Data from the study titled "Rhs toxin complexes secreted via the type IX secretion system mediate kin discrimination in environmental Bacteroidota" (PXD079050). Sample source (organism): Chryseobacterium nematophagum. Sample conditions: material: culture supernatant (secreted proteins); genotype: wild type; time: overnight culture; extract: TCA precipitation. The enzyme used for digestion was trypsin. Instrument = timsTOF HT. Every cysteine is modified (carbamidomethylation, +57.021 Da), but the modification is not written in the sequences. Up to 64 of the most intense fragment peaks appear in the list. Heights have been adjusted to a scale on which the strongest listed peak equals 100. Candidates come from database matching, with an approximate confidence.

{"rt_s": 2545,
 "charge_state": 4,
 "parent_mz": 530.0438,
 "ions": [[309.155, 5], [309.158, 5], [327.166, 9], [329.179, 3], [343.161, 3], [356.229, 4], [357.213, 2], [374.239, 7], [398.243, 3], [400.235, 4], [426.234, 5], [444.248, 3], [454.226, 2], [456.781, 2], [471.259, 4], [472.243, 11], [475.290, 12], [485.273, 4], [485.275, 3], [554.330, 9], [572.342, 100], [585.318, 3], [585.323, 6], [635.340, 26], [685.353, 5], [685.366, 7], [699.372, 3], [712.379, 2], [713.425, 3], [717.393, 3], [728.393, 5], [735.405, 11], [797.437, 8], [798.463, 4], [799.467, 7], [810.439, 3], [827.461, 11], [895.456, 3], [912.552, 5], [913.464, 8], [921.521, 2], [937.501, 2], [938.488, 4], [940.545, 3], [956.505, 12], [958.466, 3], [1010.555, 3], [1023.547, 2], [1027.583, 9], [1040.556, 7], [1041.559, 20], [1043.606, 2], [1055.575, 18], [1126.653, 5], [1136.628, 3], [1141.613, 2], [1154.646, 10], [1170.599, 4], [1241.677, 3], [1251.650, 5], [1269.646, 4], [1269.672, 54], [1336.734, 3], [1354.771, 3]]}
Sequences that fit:
1. DIKDIKNEVVDIYPTQVK, firm, 99%
Elemental formula: C95H157N23O31 | Precursor error: +2.1 ppm | Matched intensity: 74% | Bond coverage: 13 of 17 | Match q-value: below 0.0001 | Species: Chryseobacterium nematophagum | Precursor neutral mass: 2116.146 Da
Interpreted peaks:
309.158  internal PTQ-H2O
327.166  internal PTQ
343.161  internal NEV
356.229  y3-H2O
357.213  b3
374.239  y3
426.234  internal PTQV
444.248  a4
454.226  b4-H2O
471.259  internal DIKN
472.243  b4
475.290  y4
485.273  internal IKNE
554.330  y5-H2O
572.342  y5
585.323  b5
635.340  b11++
713.425  b6
717.393  y6-H2O
735.405  y6
799.467  a7
810.439  b7-NH3
827.461  b7
938.488  b8-H2O
956.505  b8
1027.583  a9
1055.575  b9
1126.653  a10
1136.628  b10-H2O
1154.646  b10
1241.677  a11
1251.650  b11-H2O
1269.672  b11